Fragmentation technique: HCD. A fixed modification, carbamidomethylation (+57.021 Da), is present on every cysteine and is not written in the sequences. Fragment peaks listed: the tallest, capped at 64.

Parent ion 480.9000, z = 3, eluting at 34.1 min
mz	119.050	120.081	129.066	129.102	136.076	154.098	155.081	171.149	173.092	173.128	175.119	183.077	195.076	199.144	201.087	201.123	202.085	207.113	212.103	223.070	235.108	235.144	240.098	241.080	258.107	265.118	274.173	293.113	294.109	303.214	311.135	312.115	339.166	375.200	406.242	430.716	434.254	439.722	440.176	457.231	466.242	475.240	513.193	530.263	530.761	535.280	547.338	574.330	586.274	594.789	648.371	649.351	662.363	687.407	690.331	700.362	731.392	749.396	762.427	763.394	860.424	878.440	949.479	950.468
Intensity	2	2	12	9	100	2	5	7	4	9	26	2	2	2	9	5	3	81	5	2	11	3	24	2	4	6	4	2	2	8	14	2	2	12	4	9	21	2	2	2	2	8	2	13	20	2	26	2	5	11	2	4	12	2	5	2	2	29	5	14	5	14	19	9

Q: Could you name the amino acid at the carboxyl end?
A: R, that is, arginine.

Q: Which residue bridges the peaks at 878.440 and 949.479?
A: The two peaks differ by 71.039; this matches alanine (A), residue mass 71.037.

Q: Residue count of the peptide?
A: Number of residues: 12.

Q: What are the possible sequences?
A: AYEQAESDIMKR
Confidence in the match: fairly confident

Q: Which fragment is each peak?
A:
imm Y: 136.076
int. AE-28: 173.092
y1: 175.119
int. AE-18: 183.077
int. AE: 201.087
a2: 207.113
b2: 235.108
int. EQ-18: 240.098
int. EQ: 258.107
int. YE-28: 265.118
y4^2: 274.173
int. YE: 293.113
y2: 303.214
y6^2: 375.200
y7-18^2: 430.716
y3: 434.254
y7^2: 439.722
y8-18^2: 466.242
y8^2: 475.240
y9-18^2: 530.263
y9-17^2: 530.761
y4: 547.338
y10-18^2: 594.789
y5: 662.363
y6-18: 731.392
y6: 749.396
y7-18: 860.424
y7: 878.440
y8: 949.479

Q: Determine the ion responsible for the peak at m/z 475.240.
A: It is y8^2 at m/z 475.240: the last 8 residues (AESDIMKR), charge 2+.

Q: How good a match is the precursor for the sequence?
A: +4.6 ppm, based on a calculated m/z of 480.8978.